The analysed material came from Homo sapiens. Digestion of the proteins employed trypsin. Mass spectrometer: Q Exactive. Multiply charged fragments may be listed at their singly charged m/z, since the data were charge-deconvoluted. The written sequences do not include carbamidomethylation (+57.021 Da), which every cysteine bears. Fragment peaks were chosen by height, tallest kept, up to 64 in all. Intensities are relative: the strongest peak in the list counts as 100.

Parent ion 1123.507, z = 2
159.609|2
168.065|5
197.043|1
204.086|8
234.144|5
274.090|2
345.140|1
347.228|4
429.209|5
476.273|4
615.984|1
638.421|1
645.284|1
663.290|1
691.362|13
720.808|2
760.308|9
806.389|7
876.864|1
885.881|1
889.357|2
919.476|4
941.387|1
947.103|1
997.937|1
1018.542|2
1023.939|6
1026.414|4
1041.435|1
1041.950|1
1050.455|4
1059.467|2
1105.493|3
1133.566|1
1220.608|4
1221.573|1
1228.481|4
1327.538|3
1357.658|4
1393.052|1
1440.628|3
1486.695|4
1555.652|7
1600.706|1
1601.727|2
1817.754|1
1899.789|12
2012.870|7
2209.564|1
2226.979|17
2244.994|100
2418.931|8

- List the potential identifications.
  1. KANDESN[Deamidated]EHSDVIDSQELSK (near certain, 99%)

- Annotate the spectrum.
  y6: 691.362
b17: 1899.789
b7: 760.308
b18: 2012.870
y7: 806.389
b14: 1555.652
y18++: 1023.939
y2: 234.144
b4: 429.209
y11: 1220.608
y13: 1486.695
y12: 1357.658
b19++: 1050.455
y3: 347.228
b9: 1026.414
b11: 1228.481
y8: 919.476
y4: 476.273
b12: 1327.538
b13: 1440.628
y19++: 1059.467
b8: 889.357
y14: 1601.727
y9: 1018.542
b13++: 720.808
b17-H2O++: 941.387
b16-H2O++: 876.864
b18-H2O++: 997.937
b16++: 885.881
y10: 1133.566
int SQE: 345.140
b6: 645.284
b19-H2O++: 1041.435
b19-NH3++: 1041.950

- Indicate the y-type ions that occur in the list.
  y2, y3, y4, y6, y7, y8, y9, y10, y11, y12, y13, y14, y18 and y19.

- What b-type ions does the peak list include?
  b4, b6, b7, b8, b9, b11, b12, b13, b14, b16, b17, b18 and b19.